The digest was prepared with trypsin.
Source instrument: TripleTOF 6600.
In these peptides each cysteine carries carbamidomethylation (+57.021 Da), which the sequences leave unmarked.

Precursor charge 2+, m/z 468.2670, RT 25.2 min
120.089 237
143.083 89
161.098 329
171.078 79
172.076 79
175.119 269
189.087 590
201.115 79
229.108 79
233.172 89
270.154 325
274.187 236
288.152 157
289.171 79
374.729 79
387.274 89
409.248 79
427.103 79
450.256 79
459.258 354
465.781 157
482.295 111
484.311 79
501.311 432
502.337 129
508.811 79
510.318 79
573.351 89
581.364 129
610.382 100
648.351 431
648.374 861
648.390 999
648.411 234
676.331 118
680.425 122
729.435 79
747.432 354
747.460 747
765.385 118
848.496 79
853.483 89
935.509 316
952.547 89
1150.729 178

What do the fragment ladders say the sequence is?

Precursor record: m/z 468.2670 | charge 2+ | neutral mass 934.519 Da.

y series, C-terminal end first, starting from the mass of water plus a proton (19.018):
y1 175.119: +156.101 = R
y2 274.187: +99.068 = V
y3 387.274: +113.087 = L/I
y4 501.311: +114.037 = N
y5 648.390: +147.079 = F
y6 747.460: +99.070 = V
y7 848.496: +101.036 = T
Step from the last y ion to MH+: 87.03 = S

Reading the b ions from the N-terminus, with a proton (1.007) as the start:
b2 189.087: +188.080 = a gap that could be G + M, or S + T
b3 288.152: +99.065 = V

Matched peptide: STVFNIVR. Calculated mass: 934.524 Da. The ladders do not distinguish L from I.

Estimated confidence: near certain, 99%
Identified fragments: y(5) 648.390; y(6) 747.460; b(2) 189.087; y(4) 501.311; p-18^2+ 459.258; a(2) 161.098; b(3)-18 270.154; y(1) 175.119; y(2) 274.187; b(3) 288.152; y(3) 387.274; y(7) 848.496; b(2)-18 171.078